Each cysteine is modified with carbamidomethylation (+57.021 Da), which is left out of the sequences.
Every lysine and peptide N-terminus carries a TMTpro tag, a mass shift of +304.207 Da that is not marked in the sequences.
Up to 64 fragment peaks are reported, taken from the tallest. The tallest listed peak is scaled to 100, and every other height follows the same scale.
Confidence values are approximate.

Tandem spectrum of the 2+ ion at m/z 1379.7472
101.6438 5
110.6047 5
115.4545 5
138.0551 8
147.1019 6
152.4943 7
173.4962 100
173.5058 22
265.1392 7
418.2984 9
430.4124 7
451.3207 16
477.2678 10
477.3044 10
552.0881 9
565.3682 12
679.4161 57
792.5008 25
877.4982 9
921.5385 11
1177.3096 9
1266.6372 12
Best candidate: LFLNETQTQEITEDIPMK
Certainty: probable
Modified residues: only the fixed ones
Theoretical neutral mass: 2757.4756 Da
Mass error: +1.5 ppm
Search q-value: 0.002
Protein: Isoleucine--tRNA ligase, cytoplasmic (Iars1, Q8BU30)
Observed mass: 2757.480 Da
Annotated peaks:
101.6438 5 ?
110.6047 5 ?
115.4545 5 ?
138.0551 8 ?
147.1019 6 ?
152.4943 7 ?
173.4962 100 ?
173.5058 22 ?
265.1392 7 ?
418.2984 9 b1
430.4124 7 ?
451.3207 16 y1
477.2678 10 ?
477.3044 10 ?
552.0881 9 ?
565.3682 12 b2
679.4161 57 y3
792.5008 25 b4
877.4982 9 ?
921.5385 11 b5
1177.3096 9 ?
1266.6372 12 ?

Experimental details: Sample species: Mus musculus. The protein sample was treated with trypsin for digestion. Fragmentation was carried out by HCD, with Orbitrap Fusion as the instrument.